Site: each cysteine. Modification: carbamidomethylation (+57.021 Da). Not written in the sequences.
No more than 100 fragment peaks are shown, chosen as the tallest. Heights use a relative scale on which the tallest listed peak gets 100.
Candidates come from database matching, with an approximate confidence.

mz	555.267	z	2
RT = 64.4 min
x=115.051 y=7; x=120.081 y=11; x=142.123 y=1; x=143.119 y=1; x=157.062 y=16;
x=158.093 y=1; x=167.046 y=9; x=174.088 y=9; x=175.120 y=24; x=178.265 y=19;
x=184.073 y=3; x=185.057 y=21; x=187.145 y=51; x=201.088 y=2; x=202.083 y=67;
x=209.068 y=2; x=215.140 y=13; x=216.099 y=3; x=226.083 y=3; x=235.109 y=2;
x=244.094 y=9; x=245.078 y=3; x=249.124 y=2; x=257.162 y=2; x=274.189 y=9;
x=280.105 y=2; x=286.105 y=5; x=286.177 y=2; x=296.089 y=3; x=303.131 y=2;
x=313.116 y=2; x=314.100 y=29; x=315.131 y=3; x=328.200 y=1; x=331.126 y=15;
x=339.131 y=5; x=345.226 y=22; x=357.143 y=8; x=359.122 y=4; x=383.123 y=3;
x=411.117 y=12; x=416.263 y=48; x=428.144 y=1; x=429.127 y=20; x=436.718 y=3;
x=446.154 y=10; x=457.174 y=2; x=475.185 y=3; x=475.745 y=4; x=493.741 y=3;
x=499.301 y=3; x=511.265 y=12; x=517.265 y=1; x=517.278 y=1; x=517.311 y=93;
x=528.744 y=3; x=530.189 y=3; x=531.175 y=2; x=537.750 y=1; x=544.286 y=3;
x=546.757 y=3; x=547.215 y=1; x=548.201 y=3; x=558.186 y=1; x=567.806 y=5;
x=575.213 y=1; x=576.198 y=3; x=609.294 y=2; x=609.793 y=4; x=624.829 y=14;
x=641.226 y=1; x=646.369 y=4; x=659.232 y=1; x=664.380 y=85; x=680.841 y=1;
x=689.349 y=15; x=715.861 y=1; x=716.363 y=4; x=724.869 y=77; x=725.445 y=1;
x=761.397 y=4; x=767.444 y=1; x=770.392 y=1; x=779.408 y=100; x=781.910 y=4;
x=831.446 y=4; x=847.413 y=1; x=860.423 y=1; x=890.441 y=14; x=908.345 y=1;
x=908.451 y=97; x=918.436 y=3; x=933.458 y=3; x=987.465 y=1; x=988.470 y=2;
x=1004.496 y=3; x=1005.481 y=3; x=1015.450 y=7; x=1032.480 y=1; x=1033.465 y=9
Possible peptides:
1. SNEDFTAAVR, probability 0.99
Modified residues: none
Elemental formula: C46H72N14O18
Monoisotopic mass: 1108.5149 Da
Matched intensity: 65%
Organism: Rhizobium etli
Stretches of unproven order: S1-N2
Explained peaks: 120.081 (imm F), 158.093 (y1-17), 174.088 (a2), 175.120 (y1), 184.073 (b2-18), 185.057 (b2-17), 202.083 (b2), 216.099 (NE-28 internal), 226.083 (NE-18 internal), 244.094 (NE internal), 245.078 (ED internal), 249.124 (FT internal), 257.162 (y2-17), 274.189 (y2), 303.131 (a3), 313.116 (b3-18), 314.100 (b3-17), 328.200 (y3-17), 331.126 (b3), 345.226 (y3), 359.122 (NED internal), 416.263 (y4), 428.144 (b4-18), 429.127 (b4-17), 446.154 (b4), 499.301 (y5-18), 517.311 (y5), 546.757 (parent-17^2), 575.213 (b5-18), 576.198 (b5-17), 646.369 (y6-18), 664.380 (y6), 761.397 (y7-18), 779.408 (y7), 890.441 (y8-18), 908.451 (y8)

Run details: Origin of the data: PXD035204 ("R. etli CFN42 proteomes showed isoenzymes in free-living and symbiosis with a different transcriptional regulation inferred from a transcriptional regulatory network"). Species: Rhizobium etli CFN 42. Comparative proteomics of Rhizobium etli CFN42 grown free-living for 6 h in ammonium-succinate minimal medium versus bacteroids isolated from Phaseolus vulgaris nodules at 18 days post-inoculation. Protein profiles were used to identify condition-specific isoenzymes and to infer transcriptional regulatory networks for each state. The sample: strain: CFN42; material: bacteroids from root nodules; setting: symbiosis with Phaseolus vulgaris; time: 18 days post-inoculation. The peptides come from proteins digested with trypsin. Instrument: LTQ; fragmentation: HCD.